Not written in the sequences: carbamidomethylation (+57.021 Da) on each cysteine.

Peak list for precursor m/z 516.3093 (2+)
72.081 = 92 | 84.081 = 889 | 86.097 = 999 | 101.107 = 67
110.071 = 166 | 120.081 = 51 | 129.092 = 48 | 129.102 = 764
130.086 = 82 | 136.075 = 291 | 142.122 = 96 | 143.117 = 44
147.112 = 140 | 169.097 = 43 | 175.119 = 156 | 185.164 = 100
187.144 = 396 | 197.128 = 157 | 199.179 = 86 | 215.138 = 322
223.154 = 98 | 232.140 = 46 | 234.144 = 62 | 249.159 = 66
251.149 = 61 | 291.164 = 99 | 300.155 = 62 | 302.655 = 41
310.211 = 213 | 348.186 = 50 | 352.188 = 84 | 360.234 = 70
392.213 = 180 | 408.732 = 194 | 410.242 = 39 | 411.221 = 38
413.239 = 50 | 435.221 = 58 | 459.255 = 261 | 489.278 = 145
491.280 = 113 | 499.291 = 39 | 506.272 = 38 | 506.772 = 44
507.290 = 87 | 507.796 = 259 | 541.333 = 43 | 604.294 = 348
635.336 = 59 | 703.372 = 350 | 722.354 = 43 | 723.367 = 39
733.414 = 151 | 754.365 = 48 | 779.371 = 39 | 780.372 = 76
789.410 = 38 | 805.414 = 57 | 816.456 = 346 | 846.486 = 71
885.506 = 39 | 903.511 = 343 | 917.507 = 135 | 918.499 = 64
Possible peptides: {"KGIEIVTGSK": "99%"}
Mass error: +1.7 ppm
Neutral mass: 1030.604 Da
Stretches of unproven order: E4-I5
Peak identities: 147.112 is y1 +K; 234.144 is y2 +S; 291.164 is y3 +G; 392.213 is y4 +T; 491.280 is y5 +V; 733.414 is y7 +EI; 846.486 is y8 +I; 903.511 is y9 +G; 541.333 is b5; 885.506 is b9; 129.102 is y1-H2O; 130.086 is y1-NH3; 169.097 is b2-NH3; 410.242 is b4-H2O; 411.221 is b4-NH3; 101.107 is a1; 507.796 is precursor-NH3^2; 300.155 is GIE internal; 413.239 is GIEI internal; 72.081 is imm(V); 84.081 is imm(K-NH3); 86.097 is imm(L/I)
Probable second peptide in the scan: ITLVDEKGR, charge 2, m/z 515.80; its peaks: 175.119 is y1; 215.138 is b2; 232.140 is y2; 360.234 is y3; 489.278 is y4; 703.372 is y6; 816.456 is y7; 917.507 is y8

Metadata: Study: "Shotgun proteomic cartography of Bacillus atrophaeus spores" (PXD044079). The analysed material came from Bacillus atrophaeus ATCC 9372. Recorded for this sample: strain: ATCC 9372; material: spores; extract: SDS-PAGE single band, trypsin digest. Protease for the digest: trypsin. Measured on Q Exactive HF.